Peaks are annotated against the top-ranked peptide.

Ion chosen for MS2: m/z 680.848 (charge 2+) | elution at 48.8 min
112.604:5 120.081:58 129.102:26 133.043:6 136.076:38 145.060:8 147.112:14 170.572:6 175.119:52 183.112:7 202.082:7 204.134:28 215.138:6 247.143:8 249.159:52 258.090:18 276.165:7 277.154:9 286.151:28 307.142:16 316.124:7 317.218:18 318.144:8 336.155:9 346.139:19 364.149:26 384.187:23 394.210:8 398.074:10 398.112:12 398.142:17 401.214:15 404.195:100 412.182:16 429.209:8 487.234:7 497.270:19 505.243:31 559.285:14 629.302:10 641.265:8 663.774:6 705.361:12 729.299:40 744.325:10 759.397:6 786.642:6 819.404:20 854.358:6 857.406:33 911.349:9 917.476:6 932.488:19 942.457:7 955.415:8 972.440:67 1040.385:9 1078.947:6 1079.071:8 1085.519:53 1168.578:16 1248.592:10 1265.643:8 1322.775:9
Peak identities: 147.112 = y1 +K; 307.142 = y2 +C[Carbamidomethyl]; 404.195 = y3 +P; 505.243 = y4 +T; 705.361 = y6 +SI; 819.404 = y7 +N; 932.488 = y8 +L; 145.060 = b2 +SG; 202.082 = b3 +G; 316.124 = b4 +N; 429.209 = b5 +L; 129.102 = y1-H2O; 487.234 = y4-H2O; 412.182 = b5-NH3; 401.214 = a5; 133.043 = immonium C(cam)
Proposed sequence: SGGNLLNSITPC[Carbamidomethyl]K
Posterior probability: 99%
Lower-ranked matches: none found
PTMs: carbamidomethylation on C12
Elemental formula: C56H97N17O20S
Explained intensity: 27%
From protein: SHSP domain-containing protein (A0A3Q0KMT1)
Location: 19-31
Order taken from the database: S1-G2, S8-I9

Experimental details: The specimen is from Schistosoma mansoni. Digestion of the proteins employed trypsin. Analysis was carried out on Q Exactive HF.